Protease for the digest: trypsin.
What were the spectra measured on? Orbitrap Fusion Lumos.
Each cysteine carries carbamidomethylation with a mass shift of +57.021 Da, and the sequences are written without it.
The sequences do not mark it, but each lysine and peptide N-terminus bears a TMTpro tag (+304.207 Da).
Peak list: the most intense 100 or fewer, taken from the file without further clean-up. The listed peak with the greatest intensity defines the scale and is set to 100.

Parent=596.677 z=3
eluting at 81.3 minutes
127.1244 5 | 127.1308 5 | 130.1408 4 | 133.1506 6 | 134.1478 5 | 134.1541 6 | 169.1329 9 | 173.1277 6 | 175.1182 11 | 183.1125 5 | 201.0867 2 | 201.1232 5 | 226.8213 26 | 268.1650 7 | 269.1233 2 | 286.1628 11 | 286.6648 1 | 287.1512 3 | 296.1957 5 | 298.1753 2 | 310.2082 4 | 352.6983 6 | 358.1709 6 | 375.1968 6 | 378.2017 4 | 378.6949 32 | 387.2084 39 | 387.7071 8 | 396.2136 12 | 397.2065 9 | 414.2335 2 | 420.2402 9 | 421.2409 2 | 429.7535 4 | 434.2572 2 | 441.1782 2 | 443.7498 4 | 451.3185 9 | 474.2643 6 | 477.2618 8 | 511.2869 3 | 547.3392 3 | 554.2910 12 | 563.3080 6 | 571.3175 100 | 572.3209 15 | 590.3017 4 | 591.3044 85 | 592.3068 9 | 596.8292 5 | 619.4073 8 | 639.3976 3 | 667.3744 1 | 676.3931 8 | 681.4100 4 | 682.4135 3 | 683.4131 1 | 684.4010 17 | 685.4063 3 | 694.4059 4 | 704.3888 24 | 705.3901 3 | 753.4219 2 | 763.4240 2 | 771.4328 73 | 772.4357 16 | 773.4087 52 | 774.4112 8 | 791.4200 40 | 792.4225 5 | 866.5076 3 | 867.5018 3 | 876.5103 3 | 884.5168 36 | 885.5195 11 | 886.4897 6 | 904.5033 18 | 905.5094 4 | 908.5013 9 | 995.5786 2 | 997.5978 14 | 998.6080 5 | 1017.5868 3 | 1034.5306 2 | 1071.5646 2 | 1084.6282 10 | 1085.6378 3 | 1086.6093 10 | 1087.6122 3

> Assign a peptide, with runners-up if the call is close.
DGNISLLSLPVAER (confidence 0.99)

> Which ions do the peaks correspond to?
127.1244 [reporter ion], 127.1308 [reporter ion], 130.1408 [reporter ion], 133.1506 [reporter ion], 134.1478 [reporter ion], 134.1541 [reporter ion], 173.1277 [internal IS-CO], 175.1182 [y1], 183.1125 [internal IS-H2O], 201.0867 [internal AE], 201.1232 [internal IS], 268.1650 [internal PVA], 286.1628 [y5^2], 286.6648 [y5^2 13C], 298.1753 [internal SLP], 358.1709 [y3-NH3], 375.1968 [y3], 397.2065 [internal PVAE], 420.2402 [b1], 421.2409 [b1 13C], 474.2643 [y4], 477.2618 [b2], 554.2910 [y5-NH3], 563.3080 [a3], 571.3175 [y5], 572.3209 [y5 13C], 591.3044 [b3], 592.3068 [b3 13C], 667.3744 [y6-NH3], 676.3931 [a4], 684.4010 [y6], 685.4063 [y6 13C], 704.3888 [b4], 705.3901 [b4 13C], 753.4219 [y7-H2O], 763.4240 [a5], 771.4328 [y7], 772.4357 [y7 13C], 773.4087 [b5-H2O], 774.4112 [b5-H2O 13C], 791.4200 [b5], 792.4225 [b5 13C], 866.5076 [y8-H2O], 876.5103 [a6], 884.5168 [y8], 885.5195 [y8 13C], 886.4897 [b6-H2O], 904.5033 [b6], 905.5094 [b6 13C], 997.5978 [y9], 998.6080 [y9 13C], 1017.5868 [b7], 1084.6282 [y10], 1085.6378 [y10 13C], 1086.6093 [b8-H2O], 1087.6122 [b8-H2O 13C]